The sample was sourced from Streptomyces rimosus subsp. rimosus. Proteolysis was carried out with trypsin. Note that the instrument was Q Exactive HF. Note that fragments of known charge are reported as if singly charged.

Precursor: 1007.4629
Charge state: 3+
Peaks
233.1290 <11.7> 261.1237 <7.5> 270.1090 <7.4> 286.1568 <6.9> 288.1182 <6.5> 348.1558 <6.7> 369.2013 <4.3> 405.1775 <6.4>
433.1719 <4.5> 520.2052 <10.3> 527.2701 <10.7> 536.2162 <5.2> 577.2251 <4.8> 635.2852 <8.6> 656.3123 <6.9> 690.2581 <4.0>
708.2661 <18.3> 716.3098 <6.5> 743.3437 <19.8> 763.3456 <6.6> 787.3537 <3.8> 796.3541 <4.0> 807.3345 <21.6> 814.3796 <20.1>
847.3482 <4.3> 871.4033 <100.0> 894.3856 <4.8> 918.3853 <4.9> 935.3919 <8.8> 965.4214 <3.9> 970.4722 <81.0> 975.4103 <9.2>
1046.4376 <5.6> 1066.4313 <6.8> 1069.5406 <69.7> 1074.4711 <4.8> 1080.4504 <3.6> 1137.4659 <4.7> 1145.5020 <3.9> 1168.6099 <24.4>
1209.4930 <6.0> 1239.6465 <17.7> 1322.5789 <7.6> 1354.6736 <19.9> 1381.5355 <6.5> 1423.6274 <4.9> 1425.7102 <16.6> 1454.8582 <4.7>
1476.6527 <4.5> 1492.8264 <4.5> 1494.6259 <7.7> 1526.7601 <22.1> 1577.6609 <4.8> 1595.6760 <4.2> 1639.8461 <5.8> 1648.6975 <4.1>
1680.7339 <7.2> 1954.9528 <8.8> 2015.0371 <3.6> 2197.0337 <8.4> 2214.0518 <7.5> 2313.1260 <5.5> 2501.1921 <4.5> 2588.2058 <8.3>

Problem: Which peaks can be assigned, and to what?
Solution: y3 = 369.20, y5 = 527.27, y6 = 656.31, y7 = 743.34, y8 = 814.38, y9 = 871.40, y10 = 970.47, y11 = 1069.54, y12 = 1168.61, y13 = 1239.65, y14 = 1354.67, y15 = 1425.71, y16 = 1526.76, y17 = 1639.85, y20 = 1954.95, y22 = 2214.05, y23 = 2313.13, y25 = 2501.19, y26 = 2588.21, b3 = 270.11, b4 = 433.17, b5 = 520.21, b6 = 577.23, b7 = 708.27, b8 = 807.33, b9 = 935.39, b10 = 1066.43, b11 = 1137.47, b13 = 1381.54, b14 = 1494.63, b15 = 1595.68, b29^2+ = 1423.63, y22-NH3 = 2197.03, b7-H2O = 690.26, b15-H2O = 1577.66, b16-H2O = 1648.70, a4 = 405.18, internal PY-CO = 233.13, internal PY = 261.12, internal TAD = 288.12, internal PYS = 348.16, internal PYSGM = 536.22, internal PYSGMV = 635.29

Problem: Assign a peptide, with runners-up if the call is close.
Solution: GDPYSGMVQMADELTADAVVVGASESAGHR, 99%

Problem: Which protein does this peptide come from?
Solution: Universal stress protein family protein (SRIMR7_05175, A0ABY3YW04), residues 103 to 132.

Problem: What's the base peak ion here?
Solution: The peak at m/z 871.4033 belongs to y9, i.e. the last 9 residues (GASESAGHR), charge 1+.

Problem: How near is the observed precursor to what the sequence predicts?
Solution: The theoretical m/z is 1007.4623, which gives an error of +0.6 ppm.